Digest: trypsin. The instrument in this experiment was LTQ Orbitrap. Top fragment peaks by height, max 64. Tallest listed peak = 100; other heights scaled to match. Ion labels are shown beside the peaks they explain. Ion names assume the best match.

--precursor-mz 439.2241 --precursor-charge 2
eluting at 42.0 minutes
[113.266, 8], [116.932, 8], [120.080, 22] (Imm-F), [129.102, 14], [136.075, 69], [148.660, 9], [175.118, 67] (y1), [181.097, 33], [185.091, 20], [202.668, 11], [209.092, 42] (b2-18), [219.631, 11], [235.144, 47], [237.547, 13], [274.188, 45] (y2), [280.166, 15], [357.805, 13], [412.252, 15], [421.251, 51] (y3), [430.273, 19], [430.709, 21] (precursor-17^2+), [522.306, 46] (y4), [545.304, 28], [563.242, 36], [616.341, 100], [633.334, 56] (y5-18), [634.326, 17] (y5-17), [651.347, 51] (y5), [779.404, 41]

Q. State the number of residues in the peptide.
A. It contains 7 residues.

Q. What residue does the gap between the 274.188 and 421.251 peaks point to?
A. The peaks are 147.063 apart, matching phenylalanine (F) with residue mass 147.068.

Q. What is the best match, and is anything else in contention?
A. EPETFVR
Reliability: 98%
Other candidates: -